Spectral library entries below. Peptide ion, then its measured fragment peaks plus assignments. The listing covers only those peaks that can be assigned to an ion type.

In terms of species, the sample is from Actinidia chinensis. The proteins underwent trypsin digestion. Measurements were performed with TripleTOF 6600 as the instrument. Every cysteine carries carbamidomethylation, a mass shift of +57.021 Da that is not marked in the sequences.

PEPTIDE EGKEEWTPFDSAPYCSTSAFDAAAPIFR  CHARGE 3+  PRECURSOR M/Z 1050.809
(311.173, 5) = AAAP internal
(322.189, 5) = y(2)
(349.120, 7) = CST internal
(360.156, 19) = PFD internal
(515.300, 7) = y(4)-17
(518.224, 28) = PFDSA internal
(532.321, 51) = y(4)
(573.257, 5) = b(5)
(603.363, 33) = y(5)
(674.398, 30) = y(6)
(731.332, 14) = a(6)
(741.324, 7) = b(6)-18
(745.435, 45) = y(7)
(759.328, 26) = b(6)
(842.351, 28) = b(7)-18
(860.383, 58) = b(7)
(860.464, 50) = y(8)
(1007.526, 100) = y(9)
(1063.947, 7) = b(19)-17^2
(1078.560, 47) = y(10)
(1146.030, 30) = y(21)^2
(1165.600, 51) = y(11)
(1201.518, 7) = b(10)-18
(1219.528, 7) = b(10)
(1266.650, 35) = y(12)
(1306.533, 5) = b(11)
(1353.675, 40) = y(13)
(1359.592, 21) = b(12)-18
(1377.589, 42) = b(12)
(1495.692, 5) = y(14)-18
(1773.828, 28) = y(16)
Estimated confidence: very high, 99%

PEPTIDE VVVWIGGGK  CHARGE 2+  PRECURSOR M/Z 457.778
(171.149, 32) = a(2)
(199.143, 28) = b(2)
(261.156, 1) = y(3)
(286.157, 3) = VW internal
(298.214, 6) = b(3)
(318.177, 7) = y(4)
(358.708, 7) = y(7)^2
(431.262, 8) = y(5)
(484.293, 1) = b(4)
(617.340, 31) = y(6)
(716.408, 100) = y(7)
(815.475, 10) = y(8)
Estimated confidence: very high, 99%